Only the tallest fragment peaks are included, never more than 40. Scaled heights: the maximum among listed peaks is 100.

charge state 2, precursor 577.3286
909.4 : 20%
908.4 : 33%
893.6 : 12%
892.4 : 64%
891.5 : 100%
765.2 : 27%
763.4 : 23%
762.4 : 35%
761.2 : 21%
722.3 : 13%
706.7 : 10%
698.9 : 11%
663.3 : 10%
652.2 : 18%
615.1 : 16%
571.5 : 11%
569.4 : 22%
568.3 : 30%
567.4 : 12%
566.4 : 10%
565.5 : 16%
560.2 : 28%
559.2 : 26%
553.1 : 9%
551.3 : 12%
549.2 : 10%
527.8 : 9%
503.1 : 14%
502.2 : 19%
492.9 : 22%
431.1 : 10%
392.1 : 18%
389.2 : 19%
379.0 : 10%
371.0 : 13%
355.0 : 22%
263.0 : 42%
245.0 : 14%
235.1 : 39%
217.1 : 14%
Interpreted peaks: a2 = 235.1, b2-H2O = 245.0, b2 = 263.0, y3 = 389.2, b3 = 392.1, y4 = 502.2, y8^2+ = 527.8, parent-H2O^2+ = 568.3, b5 = 652.2, y6 = 762.4, y6 13C = 763.4, b6 = 765.2, y7 = 891.5, y7 13C = 892.4
Proposed peptides: {"VYEFILELK": 0.99}
PTMs: none
Monoisotopic mass: 1152.6431 Da
Mass error: -0.4 ppm
Matched intensity: 53%
Observed mass: 1152.643 Da

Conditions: The protease here was trypsin. Fragmentation used: CID. Fragment m/z values are accurate only to about 0.5.